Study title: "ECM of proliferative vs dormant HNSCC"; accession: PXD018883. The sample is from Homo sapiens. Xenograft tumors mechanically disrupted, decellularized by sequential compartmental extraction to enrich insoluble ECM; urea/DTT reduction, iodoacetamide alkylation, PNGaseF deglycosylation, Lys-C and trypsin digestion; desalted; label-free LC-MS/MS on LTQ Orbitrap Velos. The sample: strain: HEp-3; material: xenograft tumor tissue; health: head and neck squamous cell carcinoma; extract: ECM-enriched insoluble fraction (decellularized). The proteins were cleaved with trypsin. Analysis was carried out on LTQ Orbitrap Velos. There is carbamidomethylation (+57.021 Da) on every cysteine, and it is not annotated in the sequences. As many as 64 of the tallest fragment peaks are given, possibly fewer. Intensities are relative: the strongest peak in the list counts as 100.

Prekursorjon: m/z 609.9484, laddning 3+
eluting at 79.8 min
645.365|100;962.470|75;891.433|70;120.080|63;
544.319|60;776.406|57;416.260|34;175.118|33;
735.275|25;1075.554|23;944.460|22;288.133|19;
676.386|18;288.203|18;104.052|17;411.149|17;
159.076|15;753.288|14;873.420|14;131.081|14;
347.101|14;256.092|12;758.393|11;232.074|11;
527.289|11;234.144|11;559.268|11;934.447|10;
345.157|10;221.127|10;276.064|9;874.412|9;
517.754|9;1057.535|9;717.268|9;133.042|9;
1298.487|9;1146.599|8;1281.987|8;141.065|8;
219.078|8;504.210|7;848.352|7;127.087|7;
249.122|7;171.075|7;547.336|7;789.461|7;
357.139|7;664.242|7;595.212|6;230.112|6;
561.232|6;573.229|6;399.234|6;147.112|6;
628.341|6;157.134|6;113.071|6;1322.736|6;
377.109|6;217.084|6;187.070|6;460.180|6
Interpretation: GTFTDCALANMTEQIR
Posterior probability: 99%
Modified residues: only the fixed ones
Explained intensity: 58%
Bond coverage: 8 of 15
Source protein: Collagen alpha-2(VI) chain (COL6A2, P12110)
Position in protein: 131-146
Species: Homo sapiens
Ion assignments:
- 175.118: y1
- 288.203: y2
- 416.260: y3
- 891.433: y7
- 962.470: y8
- 1075.554: y9
- 1146.599: y10
- 159.076: b2
- 753.288: b7
- 399.234: y3-NH3
- 527.289: y4-H2O
- 628.341: y5-H2O
- 873.420: y7-H2O
- 874.412: y7-NH3
- 944.460: y8-H2O
- 1057.535: y9-H2O
- 141.065: b2-H2O
- 288.133: b3-H2O
- 504.210: b5-H2O
- 664.242: b6-H2O
- 735.275: b7-H2O
- 848.352: b8-H2O
- 131.081: a2
- 221.127: int. TF-CO
- 232.074: int. CA
- 249.122: int. TF
- 276.064: int. DC
- 345.157: int. CAL
- 347.101: int. DCA
- 377.109: int. TDC
- 104.052: imm(M)
- 120.080: imm(F)
- 133.042: imm(C(cam))